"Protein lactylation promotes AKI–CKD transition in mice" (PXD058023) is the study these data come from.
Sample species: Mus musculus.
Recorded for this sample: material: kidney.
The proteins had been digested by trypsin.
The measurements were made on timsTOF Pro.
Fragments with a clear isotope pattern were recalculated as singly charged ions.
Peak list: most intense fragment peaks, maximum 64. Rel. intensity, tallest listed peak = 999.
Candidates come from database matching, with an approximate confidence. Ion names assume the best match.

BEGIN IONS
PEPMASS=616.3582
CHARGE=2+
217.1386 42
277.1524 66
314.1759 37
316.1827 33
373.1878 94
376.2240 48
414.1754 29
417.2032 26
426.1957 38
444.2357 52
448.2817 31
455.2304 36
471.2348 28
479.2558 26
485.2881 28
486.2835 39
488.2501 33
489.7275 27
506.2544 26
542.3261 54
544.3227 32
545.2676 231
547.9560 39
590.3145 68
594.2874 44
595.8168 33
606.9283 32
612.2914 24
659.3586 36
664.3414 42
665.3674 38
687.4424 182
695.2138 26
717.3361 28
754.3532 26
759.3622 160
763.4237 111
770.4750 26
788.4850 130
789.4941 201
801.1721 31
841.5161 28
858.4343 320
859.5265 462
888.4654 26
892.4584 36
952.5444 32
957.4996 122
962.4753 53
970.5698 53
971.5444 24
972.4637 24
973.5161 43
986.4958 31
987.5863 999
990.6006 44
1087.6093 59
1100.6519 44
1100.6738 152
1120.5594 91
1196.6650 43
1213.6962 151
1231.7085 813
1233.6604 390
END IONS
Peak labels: a2 (217.1386), b3 (373.1878), b4 (444.2357), y8-H2O++ (485.2881), y9-NH3++ (542.3261), b5 (545.2676), y5 (687.4424), y6-H2O (770.4750), y6 (788.4850), y7-H2O (841.5161), y7 (859.5265), y8-NH3 (970.5698), y8 (987.5863), y9 (1100.6738), prec (1231.7085)
Best match: MLQATK[hydroxyisobutyryl]NVLK (70%) or MLQATKNVLK[hydroxyisobutyryl] (20%)
Too few site-determining ions to place the modification firmly.
Protein: Isoleucine--tRNA ligase, mitochondrial (Iars2, Q8BIJ6) | Residues: 446-455 | Protein's organism: Mus musculus